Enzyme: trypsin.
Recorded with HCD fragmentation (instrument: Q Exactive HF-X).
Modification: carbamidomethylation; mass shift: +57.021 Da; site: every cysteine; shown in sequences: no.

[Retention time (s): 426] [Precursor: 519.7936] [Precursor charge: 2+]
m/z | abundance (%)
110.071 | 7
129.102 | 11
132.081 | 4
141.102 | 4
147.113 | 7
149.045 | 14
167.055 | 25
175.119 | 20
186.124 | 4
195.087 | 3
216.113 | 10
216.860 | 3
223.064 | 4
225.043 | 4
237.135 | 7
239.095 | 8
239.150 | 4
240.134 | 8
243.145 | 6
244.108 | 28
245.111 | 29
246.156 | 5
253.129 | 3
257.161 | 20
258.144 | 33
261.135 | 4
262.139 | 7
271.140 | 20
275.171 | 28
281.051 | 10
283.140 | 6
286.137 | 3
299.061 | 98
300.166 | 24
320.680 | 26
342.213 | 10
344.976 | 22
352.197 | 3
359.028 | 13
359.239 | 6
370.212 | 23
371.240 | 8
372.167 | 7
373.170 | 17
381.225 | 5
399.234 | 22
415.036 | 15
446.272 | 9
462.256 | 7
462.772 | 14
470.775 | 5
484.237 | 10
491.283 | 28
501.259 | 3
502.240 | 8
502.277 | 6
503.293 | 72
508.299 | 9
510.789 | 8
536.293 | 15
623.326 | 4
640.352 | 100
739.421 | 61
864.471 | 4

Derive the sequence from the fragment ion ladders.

Precursor neutral mass is 1037.573 Da (m/z 519.7936, charge state 2+).

The y series goes from the C-terminus, and its starting value is water plus a proton (19.018):
y1 175.119: +156.101 = R
y2 246.156: +71.037 = A
y3 359.239: +113.083 = L/I
y4 446.272: +87.033 = S
y5 503.293: +57.021 = G
y6 640.352: +137.059 = H
y7 739.421: +99.069 = V
MH+ - last y ion: 299.16 = tentatively L/I + W, order unknown

The b series is read from the N-terminus and starts from a proton (1.007):
b2 300.166: +299.159 = tentatively L/I + W, order unknown
b3 399.234: +99.068 = V
b4 536.293: +137.059 = H
b ion 864.471: +328.178 = a stretch of undetermined residues
Gap from the last b ion to MH+ - H2O: 156.10 = R

Reading, N- to C-terminus: [299.159 Da]VHGSLAR (unresolved stretches are given as masses). I and L are not distinguished.

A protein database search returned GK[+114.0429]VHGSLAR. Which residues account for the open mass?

The gap of 299.159 is GK[+114.0429], calculated 299.159.
Calculated mass 1037.573 Da; observed 1037.573 Da.

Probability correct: 99%
Assigned peaks: 110.07 [H immonium], 175.12 [y1], 195.09 [internal-HG], 237.14 [internal-VH], 240.13 [internal-GSL-H2O], 243.15 [y5-H2O(2+)], 246.16 [y2], 258.14 [internal-GSL], 283.14 [b2-NH3], 300.17 [b2], 320.68 [y6(2+)], 342.21 [y3-NH3], 359.24 [y3], 370.21 [y7(2+)], 371.24 [a3], 381.23 [b3-H2O], 399.23 [b3], 446.27 [y4], 491.28 [y8(2+)], 503.29 [y5], 508.30 [a4], 510.79 [parent-H2O(2+)], 536.29 [b4], 623.33 [y6-NH3], 640.35 [y6], 739.42 [y7], 864.47 [b8]